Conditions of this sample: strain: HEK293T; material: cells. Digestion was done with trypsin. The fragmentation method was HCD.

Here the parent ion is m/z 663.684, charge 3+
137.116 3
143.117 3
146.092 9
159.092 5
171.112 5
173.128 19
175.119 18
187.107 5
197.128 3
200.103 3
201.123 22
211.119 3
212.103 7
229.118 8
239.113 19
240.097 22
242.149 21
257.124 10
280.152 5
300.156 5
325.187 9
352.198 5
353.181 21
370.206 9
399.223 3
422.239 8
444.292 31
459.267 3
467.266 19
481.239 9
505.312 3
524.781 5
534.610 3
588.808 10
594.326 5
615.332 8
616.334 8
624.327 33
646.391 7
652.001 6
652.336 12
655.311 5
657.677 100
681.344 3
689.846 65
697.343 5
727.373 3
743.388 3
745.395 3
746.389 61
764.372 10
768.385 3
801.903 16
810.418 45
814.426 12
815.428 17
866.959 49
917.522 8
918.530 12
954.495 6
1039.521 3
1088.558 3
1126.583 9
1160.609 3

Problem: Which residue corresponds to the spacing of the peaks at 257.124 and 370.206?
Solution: The distance between the peaks is 113.082, which fits the residue mass of leucine or isoleucine (L/I), 113.084.

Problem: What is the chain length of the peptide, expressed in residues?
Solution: It contains 17 residues.

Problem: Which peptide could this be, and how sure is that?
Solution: QQLQLMAQDAFRDVGIR
Confidence in the match: firm, 99%

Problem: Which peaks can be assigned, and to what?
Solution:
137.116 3 none
143.117 3 int. GI-CO
146.092 9 none
159.092 5 none
171.112 5 int. GI
173.128 19 none
175.119 18 y1
187.107 5 none
197.128 3 none
200.103 3 int. AQ
201.123 22 none
211.119 3 none
212.103 7 none
229.118 8 none
239.113 19 b2-H2O
240.097 22 b2-NH3
242.149 21 int. QL
257.124 10 b2
280.152 5 none
300.156 5 none
325.187 9 none
352.198 5 b3-H2O
353.181 21 b3-NH3
370.206 9 b3
399.223 3 none
422.239 8 none
444.292 31 y4
459.267 3 none
467.266 19 y8++
481.239 9 b4-NH3
505.312 3 none
524.781 5 y9++
534.610 3 none
588.808 10 y10++
594.326 5 b5-NH3
615.332 8 none
616.334 8 none
624.327 33 y11++
646.391 7 none
652.001 6 none
652.336 12 none
655.311 5 none
657.677 100 precursor-H2O+++
681.344 3 none
689.846 65 y12++
697.343 5 none
727.373 3 none
743.388 3 none
745.395 3 none
746.389 61 y13++
764.372 10 b13-H2O++
768.385 3 none
801.903 16 y14-NH3++
810.418 45 y14++
814.426 12 none
815.428 17 none
866.959 49 y15++
917.522 8 none
918.530 12 none
954.495 6 none
1039.521 3 none
1088.558 3 none
1126.583 9 none
1160.609 3 none

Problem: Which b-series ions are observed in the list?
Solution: b2 and b3.

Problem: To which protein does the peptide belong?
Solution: Death domain-associated protein 6 (DAXX, Q9UER7), residues 307 to 323.